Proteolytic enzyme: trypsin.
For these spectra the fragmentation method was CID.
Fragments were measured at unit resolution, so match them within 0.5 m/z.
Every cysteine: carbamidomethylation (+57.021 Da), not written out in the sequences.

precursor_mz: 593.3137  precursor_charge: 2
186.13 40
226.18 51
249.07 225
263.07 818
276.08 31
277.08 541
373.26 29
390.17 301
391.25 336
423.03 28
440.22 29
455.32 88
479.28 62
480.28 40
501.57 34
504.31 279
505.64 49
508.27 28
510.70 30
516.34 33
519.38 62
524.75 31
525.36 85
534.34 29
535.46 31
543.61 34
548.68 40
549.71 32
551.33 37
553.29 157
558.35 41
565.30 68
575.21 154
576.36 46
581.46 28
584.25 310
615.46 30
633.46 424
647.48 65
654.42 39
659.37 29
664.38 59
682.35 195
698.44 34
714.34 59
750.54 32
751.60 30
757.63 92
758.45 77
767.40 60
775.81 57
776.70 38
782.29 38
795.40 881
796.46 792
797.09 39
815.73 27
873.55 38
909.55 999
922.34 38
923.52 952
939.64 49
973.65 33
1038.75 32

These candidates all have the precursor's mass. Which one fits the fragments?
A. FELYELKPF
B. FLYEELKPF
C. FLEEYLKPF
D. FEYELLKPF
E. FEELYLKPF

A

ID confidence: 99%
Peaks accounted for:
* 263.07 = y(2)
* 391.25 = y(3)
* 504.31 = y(4)
* 633.46 = y(5)
* 796.46 = y(6)
* 909.55 = y(7)
* 455.32 = y(7)++
* 277.08 = b(2)
* 390.17 = b(3)
* 553.29 = b(4)
* 682.35 = b(5)
* 795.40 = b(6)
* 923.52 = b(7)
* 615.46 = y(5)-H2O
* 664.38 = b(5)-H2O
* 249.07 = a(2)
* 525.36 = a(4)
* 767.40 = a(6)
* 584.25 = precursor-H2O++